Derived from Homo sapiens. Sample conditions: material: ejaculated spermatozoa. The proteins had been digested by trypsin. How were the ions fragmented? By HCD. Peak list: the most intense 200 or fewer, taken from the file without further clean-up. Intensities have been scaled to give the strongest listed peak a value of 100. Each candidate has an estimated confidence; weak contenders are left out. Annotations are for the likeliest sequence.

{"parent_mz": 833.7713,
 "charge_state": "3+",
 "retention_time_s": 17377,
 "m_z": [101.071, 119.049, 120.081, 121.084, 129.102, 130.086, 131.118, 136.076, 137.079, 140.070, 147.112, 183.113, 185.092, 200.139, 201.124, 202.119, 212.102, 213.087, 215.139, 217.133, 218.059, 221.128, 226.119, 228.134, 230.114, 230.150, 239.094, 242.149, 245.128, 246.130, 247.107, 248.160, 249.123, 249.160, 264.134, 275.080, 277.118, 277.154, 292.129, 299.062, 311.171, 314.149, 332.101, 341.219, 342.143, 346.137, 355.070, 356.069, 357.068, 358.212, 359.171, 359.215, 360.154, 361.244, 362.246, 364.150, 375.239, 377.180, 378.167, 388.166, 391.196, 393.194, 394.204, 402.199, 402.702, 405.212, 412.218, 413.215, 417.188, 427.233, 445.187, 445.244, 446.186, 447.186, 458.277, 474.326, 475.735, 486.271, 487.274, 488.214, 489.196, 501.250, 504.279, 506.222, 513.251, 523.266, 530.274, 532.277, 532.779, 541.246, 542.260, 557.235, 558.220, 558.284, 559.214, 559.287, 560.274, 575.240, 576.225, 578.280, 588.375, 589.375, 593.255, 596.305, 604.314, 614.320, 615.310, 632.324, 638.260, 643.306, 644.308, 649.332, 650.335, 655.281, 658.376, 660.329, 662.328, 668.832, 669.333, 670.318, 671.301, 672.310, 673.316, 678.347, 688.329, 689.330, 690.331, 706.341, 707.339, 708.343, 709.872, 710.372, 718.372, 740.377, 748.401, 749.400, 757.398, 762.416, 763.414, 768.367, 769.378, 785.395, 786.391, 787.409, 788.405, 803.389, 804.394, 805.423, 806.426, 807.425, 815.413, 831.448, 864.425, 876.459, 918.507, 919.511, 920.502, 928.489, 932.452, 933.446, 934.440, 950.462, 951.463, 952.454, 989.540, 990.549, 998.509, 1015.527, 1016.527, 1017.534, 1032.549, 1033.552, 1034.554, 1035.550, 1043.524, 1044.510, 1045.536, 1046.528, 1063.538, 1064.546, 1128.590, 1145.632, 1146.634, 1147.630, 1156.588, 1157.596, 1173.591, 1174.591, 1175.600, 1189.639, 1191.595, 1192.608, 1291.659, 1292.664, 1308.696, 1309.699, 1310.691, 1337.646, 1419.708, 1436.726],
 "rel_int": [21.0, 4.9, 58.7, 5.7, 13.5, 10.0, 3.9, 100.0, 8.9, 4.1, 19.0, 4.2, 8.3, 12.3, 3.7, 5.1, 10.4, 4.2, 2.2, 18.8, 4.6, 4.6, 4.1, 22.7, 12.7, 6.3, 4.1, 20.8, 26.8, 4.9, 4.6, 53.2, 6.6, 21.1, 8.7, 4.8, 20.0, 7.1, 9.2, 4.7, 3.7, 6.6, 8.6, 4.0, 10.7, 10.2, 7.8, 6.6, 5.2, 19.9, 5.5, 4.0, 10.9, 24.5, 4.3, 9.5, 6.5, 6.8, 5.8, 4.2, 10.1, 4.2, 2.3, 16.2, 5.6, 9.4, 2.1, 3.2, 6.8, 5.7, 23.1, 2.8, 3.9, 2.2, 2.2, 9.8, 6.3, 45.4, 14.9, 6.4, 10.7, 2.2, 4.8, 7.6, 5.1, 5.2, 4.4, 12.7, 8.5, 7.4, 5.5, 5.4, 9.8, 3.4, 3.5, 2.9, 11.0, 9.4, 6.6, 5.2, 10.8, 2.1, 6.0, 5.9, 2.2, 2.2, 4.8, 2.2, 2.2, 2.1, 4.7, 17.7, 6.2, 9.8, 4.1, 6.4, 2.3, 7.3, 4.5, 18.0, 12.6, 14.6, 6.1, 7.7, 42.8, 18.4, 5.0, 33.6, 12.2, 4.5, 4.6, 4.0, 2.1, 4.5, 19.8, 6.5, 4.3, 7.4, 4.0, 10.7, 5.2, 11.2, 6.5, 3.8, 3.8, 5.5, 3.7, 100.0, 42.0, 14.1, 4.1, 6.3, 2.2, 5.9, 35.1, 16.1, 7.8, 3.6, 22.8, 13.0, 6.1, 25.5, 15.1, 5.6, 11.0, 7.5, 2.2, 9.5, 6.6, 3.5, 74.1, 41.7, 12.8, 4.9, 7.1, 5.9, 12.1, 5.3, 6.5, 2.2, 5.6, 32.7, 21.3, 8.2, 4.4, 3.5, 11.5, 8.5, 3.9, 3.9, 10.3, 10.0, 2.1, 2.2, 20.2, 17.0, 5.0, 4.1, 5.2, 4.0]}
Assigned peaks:
147.112	y1 +K
248.160	y2 +T
361.244	y3 +I
474.326	y4 +L
588.375	y5 +N
748.401	y6 +C(+57.02)
805.423	y7 +G
918.507	y8 +L
1032.549	y9 +N
1145.632	y10 +I
1308.696	y11 +Y
757.398	y19+++
230.114	b2 +QT
377.180	b3 +F
506.222	b4 +E
593.255	b5 +S
706.341	b6 +L
803.389	b7 +P
950.462	b8 +F
1063.538	b9 +L
1191.595	b10 +Q
129.102	y1-H2O
130.086	y1-NH3
230.150	y2-H2O
787.409	y7-H2O
394.204	y7-H2O++
1015.527	y9-NH3
1291.659	y11-NH3
709.872	y12-H2O++
212.102	b2-H2O
213.087	b2-NH3
359.171	b3-H2O
360.154	b3-NH3
488.214	b4-H2O
489.196	b4-NH3
575.240	b5-H2O
576.225	b5-NH3
688.329	b6-H2O
932.452	b8-H2O
1045.536	b9-H2O
1173.591	b10-H2O
1337.646	b11-NH3
101.071	a1
202.119	a2
678.347	a6
1035.550	a9
183.113	internal SL-H2O
200.139	internal IN-CO
201.124	internal SL
215.139	internal IT
217.133	internal PF-CO
218.059	internal GC(+57.02)
221.128	internal TF-CO
228.134	internal IN
242.149	internal LQ
245.128	internal PF
249.123	internal TF
249.160	internal YI-CO
264.134	internal QY-CO
275.080	internal C(+57.02)N
277.118	internal FE
277.154	internal YI
292.129	internal QY
332.101	internal GC(+57.02)N
341.219	internal INL
346.137	internal FES-H2O
358.212	internal LPF
364.150	internal FES
378.167	internal TFE
388.166	internal C(+57.02)NL
391.196	internal YIN
405.212	internal LQY
445.187	internal NLGC(+57.02)
445.244	internal SLPF
486.271	internal PFLQ
501.250	internal C(+57.02)NLI
504.279	internal YINL
649.332	internal PFLQY
762.416	internal PFLQYI
120.081	immonium F
136.076	immonium Y
121.084	immonium F iso1
137.079	immonium Y iso1
246.130	internal PF iso1
359.215	internal LPF iso1
362.246	y3 iso1
446.186	internal NLGC(+57.02) iso1
447.186	internal NLGC(+57.02) iso2
487.274	internal PFLQ iso1
589.375	y5 iso1
650.335	internal PFLQY iso1
689.330	b6-H2O iso1
690.331	b6-H2O iso2
707.339	b6 iso1
708.343	b6 iso2
710.372	y12-H2O++ iso1
749.400	y6 iso1
763.414	internal PFLQYI iso1
804.394	b7 iso1
806.426	y7 iso1
807.425	y7 iso2
919.511	y8 iso1
951.463	b8 iso1
1016.527	y9-NH3 iso1
1017.534	y9-NH3 iso2
1033.552	y9 iso1
1034.554	y9 iso2
1064.546	b9 iso1
1146.634	y10 iso1
1147.630	y10 iso2
1174.591	b10-H2O iso1
1175.600	b10-H2O iso2
1192.608	b10 iso1
1292.664	y11-NH3 iso1
1309.699	y11 iso1
1310.691	y11 iso2
What it could be:
- QTFESLPFLQYINLGC(+57.02)NLITK, probability 0.99
Formula: C115H179N27O33S
Calculated mass: 2498.2879 Da
Precursor mass error: +1.7 ppm
Matched intensity: 77%
Bond coverage: 19 of 20
Organism: Homo sapiens
Precursor neutral mass: 2498.292 Da
Order taken from the database: Q1-T2